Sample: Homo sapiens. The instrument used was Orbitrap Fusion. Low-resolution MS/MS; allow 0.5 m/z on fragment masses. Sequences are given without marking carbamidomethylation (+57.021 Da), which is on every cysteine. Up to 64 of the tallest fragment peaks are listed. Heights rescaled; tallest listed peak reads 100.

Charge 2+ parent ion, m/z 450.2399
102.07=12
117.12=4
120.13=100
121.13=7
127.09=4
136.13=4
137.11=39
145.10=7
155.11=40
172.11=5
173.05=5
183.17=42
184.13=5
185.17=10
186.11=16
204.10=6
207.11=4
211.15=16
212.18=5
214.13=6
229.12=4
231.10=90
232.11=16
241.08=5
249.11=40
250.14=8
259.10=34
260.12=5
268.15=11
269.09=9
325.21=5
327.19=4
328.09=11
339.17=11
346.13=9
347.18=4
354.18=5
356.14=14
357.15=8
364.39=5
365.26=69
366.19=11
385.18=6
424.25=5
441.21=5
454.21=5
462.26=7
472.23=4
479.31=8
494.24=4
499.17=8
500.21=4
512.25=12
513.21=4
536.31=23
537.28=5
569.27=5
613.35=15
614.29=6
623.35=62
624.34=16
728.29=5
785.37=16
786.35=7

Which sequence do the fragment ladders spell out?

A neutral mass of 898.465 Da follows from the precursor at m/z 450.2399 with charge 2+.

For the y series, read from the C-terminus and start from water plus a proton (19.018):
y? 155.11: +136.09 = an open gap
y? 268.15: +113.04 = L/I
y? 365.26: +97.11 = P
y? 479.31: +114.05 = N
y? 536.31: +57.00 = G
y? 623.35: +87.04 = S
Gap between the last y ion and the whole peptide (MH+): 276.12 = a gap that could be E + F, or E + M(+15.99), or L/I + Y

Sequence with mass gaps: [gap 276.12]SGNPL[gap 136.09]. I and L are not distinguished.

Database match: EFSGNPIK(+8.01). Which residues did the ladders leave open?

EF accounts for the 276.12 gap (calc. 276.111).
K(+8.01) accounts for the 136.09 gap (calc. 136.109).
Whole peptide: calculated 898.464 Da, measured 898.465.

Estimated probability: 0.99
Identified fragments:
a1+: 102.07
Imm-F: 120.13
y1-H2O+: 137.11
y1+: 155.11
a2+: 249.11
b2-H2O+: 259.10
y2+: 268.15
b3-H2O+: 346.13
y3+: 365.26
y3+ isotope: 366.19
y4-NH3+: 462.26
y4+: 479.31
y5+: 536.31
y5+ isotope: 537.28
y6+: 623.35
y6+ isotope: 624.34
b7-NH3+: 728.29